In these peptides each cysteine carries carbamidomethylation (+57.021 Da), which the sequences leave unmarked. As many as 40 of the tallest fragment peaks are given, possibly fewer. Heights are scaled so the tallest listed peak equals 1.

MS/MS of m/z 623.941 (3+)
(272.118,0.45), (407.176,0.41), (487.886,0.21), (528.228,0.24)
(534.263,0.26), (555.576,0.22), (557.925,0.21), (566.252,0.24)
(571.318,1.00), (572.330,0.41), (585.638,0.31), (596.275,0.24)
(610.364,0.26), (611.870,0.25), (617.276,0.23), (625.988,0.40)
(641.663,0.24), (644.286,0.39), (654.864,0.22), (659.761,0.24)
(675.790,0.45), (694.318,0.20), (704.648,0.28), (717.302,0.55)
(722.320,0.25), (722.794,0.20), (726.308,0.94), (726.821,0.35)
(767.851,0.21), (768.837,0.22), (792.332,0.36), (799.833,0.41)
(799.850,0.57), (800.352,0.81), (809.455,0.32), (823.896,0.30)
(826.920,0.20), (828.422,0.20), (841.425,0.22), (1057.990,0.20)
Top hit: GDVFTCSVM(+15.99)HEALHNH
Assignment confidence: more likely than not, 80%
Explained peaks: 407.176 (y(3)) | 675.790 (y(11)^2+) | 717.302 (y(12)-H2O^2+) | 726.308 (y(12)^2+) | 767.851 (y(13)-CH4SO^2+) | 799.850 (y(13)^2+) | 800.352 (y(13)^2+ 13C)

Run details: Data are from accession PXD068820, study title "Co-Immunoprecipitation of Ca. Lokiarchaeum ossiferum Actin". Organism of origin: Candidatus Lokiarchaeum ossiferum. The sample: material: formaldehyde-crosslinked cell lysate; treatment: anti-Lokiactin antibody pull-down; extract: immunoprecipitation, on-bead digest. Proteolysis: trypsin. Source instrument: timsTOF HT.